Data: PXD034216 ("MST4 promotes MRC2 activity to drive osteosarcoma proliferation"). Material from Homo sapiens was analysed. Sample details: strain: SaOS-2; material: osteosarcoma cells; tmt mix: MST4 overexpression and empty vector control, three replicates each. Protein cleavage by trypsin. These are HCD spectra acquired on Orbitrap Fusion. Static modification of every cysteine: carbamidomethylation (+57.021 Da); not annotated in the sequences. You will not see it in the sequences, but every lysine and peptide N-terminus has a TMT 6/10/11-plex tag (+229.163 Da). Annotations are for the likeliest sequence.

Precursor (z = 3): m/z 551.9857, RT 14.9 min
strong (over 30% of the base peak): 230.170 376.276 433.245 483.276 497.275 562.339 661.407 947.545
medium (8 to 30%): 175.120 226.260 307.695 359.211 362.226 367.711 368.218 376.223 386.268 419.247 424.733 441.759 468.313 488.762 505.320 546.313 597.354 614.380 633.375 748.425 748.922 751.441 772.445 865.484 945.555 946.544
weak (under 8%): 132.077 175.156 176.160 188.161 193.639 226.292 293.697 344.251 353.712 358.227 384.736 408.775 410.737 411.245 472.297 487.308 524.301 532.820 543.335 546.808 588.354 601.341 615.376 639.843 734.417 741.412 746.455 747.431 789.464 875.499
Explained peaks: 193.639 [b1^2]; 230.170 [intact tag]; 307.695 [b3^2]; 367.711 [b4-NH3^2]; 376.223 [b4^2]; 376.276 [y1]; 386.268 [b1]; 424.733 [b5-NH3^2]; 433.245 [b5^2]; 468.313 [b2-NH3]; 487.308 [y2-H2O]; 488.762 [b6-NH3^2]; 497.275 [b6^2]; 505.320 [y2]; 546.313 [precursor-NH3^3]; 546.808 [b7^2]; 562.339 [y3]; 597.354 [b3-NH3]; 614.380 [b3]; 639.843 [b9^2]; 661.407 [y4]; 734.417 [b4-NH3]; 751.441 [b4]; 772.445 [y5-NH3]; 789.464 [y5]; 865.484 [b5]
First choice: RVEHNQVGEK, almost certain, 99%
Chemical formula: C65[13C]8H122N20[15N]2O21 | Monoisotopic mass: 1652.9364 Da | Error: -0.7 ppm | Share of listed intensity explained: 57% | Source protein: Isoform Gamma of Lamina-associated polypeptide 2, isoforms beta/gamma (TMPO, P42167-2) | Species: Homo sapiens | Precursor neutral mass: 1652.935 Da